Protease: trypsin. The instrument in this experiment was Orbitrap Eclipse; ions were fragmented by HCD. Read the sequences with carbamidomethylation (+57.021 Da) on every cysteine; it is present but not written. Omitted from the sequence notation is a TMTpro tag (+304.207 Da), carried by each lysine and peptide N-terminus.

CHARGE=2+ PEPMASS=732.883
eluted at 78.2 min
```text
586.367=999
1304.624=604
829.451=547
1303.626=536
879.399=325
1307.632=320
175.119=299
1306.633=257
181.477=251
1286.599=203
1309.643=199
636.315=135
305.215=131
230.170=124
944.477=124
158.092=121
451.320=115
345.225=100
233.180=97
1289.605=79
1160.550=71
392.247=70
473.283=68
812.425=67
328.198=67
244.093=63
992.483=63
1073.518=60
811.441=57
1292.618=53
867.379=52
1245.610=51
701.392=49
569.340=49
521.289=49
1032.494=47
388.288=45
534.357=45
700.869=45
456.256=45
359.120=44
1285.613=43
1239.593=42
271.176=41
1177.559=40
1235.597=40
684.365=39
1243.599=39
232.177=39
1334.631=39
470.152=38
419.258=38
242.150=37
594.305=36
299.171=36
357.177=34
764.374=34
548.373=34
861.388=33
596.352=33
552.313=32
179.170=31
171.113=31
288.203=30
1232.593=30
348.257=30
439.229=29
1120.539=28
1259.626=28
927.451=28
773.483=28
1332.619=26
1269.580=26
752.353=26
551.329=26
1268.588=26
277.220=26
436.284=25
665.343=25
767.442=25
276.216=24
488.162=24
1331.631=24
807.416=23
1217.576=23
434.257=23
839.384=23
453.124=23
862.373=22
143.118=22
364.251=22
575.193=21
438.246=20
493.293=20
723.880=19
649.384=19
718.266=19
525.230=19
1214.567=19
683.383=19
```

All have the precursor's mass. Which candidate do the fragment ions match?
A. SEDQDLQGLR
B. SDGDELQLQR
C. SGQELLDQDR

A (SEDQDLQGLR). Matching the b and y ions to the spectrum gives 17 for A, 3 for B and 3 for C.

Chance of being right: 99%
Assignments: 143.118: internal GL-CO, 158.092: y(1)-NH3, 171.113: internal GL, 175.119: y(1), 242.150: internal LQ, 244.093: internal DQ, 271.176: y(2)-NH3, 288.203: y(2), 299.171: internal LQG, 305.215: cleaved tag, 328.198: y(3)-NH3, 345.225: y(3), 357.177: internal QDL, 359.120: internal DQD, 364.251: a(1), 392.247: b(1), 456.256: y(4)-NH3, 473.283: y(4), 488.162: internal EDQD, 493.293: a(2), 521.289: b(2), 569.340: y(5)-NH3, 586.367: y(5), 636.315: b(3), 683.383: y(6)-H2O, 684.365: y(6)-NH3, 701.392: y(6), 723.880: prec-H2O 2+, 764.374: b(4), 811.441: y(7)-H2O, 812.425: y(7)-NH3, 829.451: y(7), 861.388: b(5)-H2O, 862.373: b(5)-NH3, 879.399: b(5), 927.451: y(8)-NH3, 944.477: y(8), 992.483: b(6), 1073.518: y(9), 1120.539: b(7), 1177.559: b(8)